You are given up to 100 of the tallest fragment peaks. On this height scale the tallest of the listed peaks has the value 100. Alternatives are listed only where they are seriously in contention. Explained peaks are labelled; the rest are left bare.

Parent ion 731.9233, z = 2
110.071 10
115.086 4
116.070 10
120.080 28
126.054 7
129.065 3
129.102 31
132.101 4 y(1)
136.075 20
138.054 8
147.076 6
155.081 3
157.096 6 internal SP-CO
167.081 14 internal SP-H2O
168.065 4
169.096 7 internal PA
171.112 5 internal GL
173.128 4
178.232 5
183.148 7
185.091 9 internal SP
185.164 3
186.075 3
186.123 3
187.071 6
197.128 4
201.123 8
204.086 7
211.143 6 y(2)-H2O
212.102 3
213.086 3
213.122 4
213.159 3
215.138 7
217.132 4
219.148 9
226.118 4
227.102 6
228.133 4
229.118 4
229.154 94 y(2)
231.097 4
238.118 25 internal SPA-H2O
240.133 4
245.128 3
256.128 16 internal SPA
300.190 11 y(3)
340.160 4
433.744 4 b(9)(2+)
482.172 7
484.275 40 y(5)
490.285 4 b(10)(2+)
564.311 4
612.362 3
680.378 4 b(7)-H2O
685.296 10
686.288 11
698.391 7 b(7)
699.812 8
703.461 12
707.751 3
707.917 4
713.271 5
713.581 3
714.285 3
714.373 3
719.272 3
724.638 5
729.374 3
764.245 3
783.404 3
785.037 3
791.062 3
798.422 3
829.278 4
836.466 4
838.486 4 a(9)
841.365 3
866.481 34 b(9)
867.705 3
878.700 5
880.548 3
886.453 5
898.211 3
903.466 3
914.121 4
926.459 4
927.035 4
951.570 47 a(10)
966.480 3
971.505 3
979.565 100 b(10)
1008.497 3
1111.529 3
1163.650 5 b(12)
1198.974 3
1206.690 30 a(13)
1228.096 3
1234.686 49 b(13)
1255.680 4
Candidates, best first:
1. NGLRAVSPAIPSAPL [firm, 99%]
Modifications: none
Calculated monoisotopic mass: 1461.8304 Da
Precursor mass error: +1.2 ppm
Explained intensity: 55%
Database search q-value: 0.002
Source protein: E3 ubiquitin-protein ligase MGRN1 (MGRN1, O60291)
Location: 396-410
Precursor neutral mass: 1461.832 Da
Order taken from the database: N1-S7, P8-A9, P11-S12

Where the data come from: Material from Homo sapiens was analysed. Conditions of this sample: material: tumor tissue; clinical group: clear cell renal cell carcinoma; extract: HLA class II peptides (Tü39 and L243 immunoprecipitation). The peptides were not produced by a protease digestion step. Mass spectrometer LTQ Orbitrap, fragmentation HCD.